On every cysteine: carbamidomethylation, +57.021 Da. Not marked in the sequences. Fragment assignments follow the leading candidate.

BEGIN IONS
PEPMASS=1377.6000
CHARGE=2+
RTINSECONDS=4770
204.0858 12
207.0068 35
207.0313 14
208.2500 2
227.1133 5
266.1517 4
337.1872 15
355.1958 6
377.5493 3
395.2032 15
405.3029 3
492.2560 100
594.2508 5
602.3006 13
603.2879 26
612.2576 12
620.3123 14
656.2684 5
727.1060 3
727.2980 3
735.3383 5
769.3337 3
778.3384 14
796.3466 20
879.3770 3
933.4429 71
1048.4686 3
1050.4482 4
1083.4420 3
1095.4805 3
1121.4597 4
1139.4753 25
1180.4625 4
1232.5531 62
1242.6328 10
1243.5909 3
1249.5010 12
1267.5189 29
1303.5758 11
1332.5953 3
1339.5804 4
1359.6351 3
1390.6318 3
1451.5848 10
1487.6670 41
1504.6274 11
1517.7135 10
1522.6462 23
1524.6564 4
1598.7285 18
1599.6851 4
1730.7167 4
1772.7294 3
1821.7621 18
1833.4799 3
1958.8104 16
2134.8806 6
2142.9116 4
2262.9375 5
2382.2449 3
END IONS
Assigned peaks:
* 227.1133 = y2 +AH
* 395.2032 = y4 +PA
* 492.2560 = y5 +P
* 620.3123 = y6 +Q
* 735.3383 = y7 +D
* 933.4429 = y9 +PT
* 1048.4686 = y10 +D
* 1232.5531 = y12 +PS
* 1303.5758 = y13 +A
* 1390.6318 = y14 +S
* 1487.6670 = y15 +P
* 2142.9116 = y21
* 612.2576 = b7
* 796.3466 = b9 +PS
* 1139.4753 = b12 +PMD
* 1267.5189 = b13 +Q
* 1451.5848 = b15 +PS
* 1522.6462 = b16 +A
* 1821.7621 = b19 +PSD
* 2134.8806 = b22 +PTD
* 2262.9375 = b23 +Q
* 603.2879 = y6-NH3
* 1598.7285 = y16-NH3
* 594.2508 = b7-H2O
* 778.3384 = b9-H2O
* 1121.4597 = b12-H2O
* 1249.5010 = b13-H2O
* 1504.6274 = b16-H2O
* 266.1517 = int PPA
* 337.1872 = int PPAA
* 656.2684 = int PSPMDQ
Possible sequences:
  SPGEGPSPSPMDQPSAPSDPTDQPPAAH 95%
Molecular formula: C115H172N32O45S; Calculated mass: 2753.1875 Da; Mass error: -0.7 ppm; Intensity explained: 76%; Backbone bonds with an ion: 14 of 27; Protein's organism: Homo sapiens; Precursor neutral mass: 2753.185 Da; Order not shown by the fragments: S1-S7, P8-S9, P10-D12, P17-S18, P20-T21, P25-A26, A27-H28

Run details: The sample originates from Homo sapiens. Recorded for this sample: strain: OVISE; material: cultured cells; genotype: ARID1A mutant with tet-inducible wild-type ARID1A; treatment: vehicle (DMSO); time: 96 h; medium: RPMI 1640 with 10% fetal calf serum. How were the ions fragmented? By HCD.